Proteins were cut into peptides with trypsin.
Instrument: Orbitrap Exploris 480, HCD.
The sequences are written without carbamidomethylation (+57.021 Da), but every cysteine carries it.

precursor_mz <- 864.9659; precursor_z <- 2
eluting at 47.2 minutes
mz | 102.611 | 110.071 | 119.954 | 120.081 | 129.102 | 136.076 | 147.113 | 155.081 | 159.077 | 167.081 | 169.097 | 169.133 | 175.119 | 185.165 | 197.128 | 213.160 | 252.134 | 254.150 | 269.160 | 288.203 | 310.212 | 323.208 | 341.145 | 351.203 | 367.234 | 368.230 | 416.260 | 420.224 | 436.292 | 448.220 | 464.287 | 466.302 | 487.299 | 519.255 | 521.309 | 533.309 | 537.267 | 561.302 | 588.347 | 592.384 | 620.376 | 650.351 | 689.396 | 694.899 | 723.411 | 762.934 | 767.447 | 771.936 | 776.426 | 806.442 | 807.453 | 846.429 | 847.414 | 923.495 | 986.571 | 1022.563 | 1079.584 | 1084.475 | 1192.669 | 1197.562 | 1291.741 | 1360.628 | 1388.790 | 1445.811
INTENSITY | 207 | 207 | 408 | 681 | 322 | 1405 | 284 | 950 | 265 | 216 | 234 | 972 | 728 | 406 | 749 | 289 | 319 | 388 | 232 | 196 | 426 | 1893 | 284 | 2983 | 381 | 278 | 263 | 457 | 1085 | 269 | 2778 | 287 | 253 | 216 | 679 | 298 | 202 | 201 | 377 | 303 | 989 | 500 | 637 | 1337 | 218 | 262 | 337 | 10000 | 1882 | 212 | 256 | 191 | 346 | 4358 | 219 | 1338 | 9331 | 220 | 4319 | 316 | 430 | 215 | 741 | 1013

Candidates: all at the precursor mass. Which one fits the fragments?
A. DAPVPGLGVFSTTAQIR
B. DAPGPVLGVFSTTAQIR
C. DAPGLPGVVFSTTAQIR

B (DAPGPVLGVFSTTAQIR).

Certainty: 0.99
Fragment assignments: 120.081 [Imm-F] | 155.081 [PG internal] | 159.077 [a2] | 169.097 [AP internal] | 169.133 [PV-28 internal] | 175.119 [y1] | 185.165 [VL-28 internal] | 197.128 [PV internal] | 213.160 [VL internal] | 252.134 [PGP internal] | 254.150 [GPV internal] | 288.203 [y2] | 310.212 [PVL internal] | 341.145 [b4] | 351.203 [PGPV internal] | 367.234 [GPVL internal] | 416.260 [y3] | 464.287 [PGPVL internal] | 466.302 [PVLGV internal] | 487.299 [y4] | 519.255 [b6-18] | 521.309 [PGPVLG internal] | 537.267 [b6] | 588.347 [y5] | 650.351 [b7] | 689.396 [y6] | 694.899 [y13(2+)] | 723.411 [y14(2+)] | 762.934 [y15-18(2+)] | 771.936 [y15(2+)] | 776.426 [y7] | 806.442 [b9] | 807.453 [y16(2+)] | 923.495 [y8] | 1022.563 [y9] | 1079.584 [y10] | 1192.669 [y11] | 1291.741 [y12] | 1388.790 [y13] | 1445.811 [y14]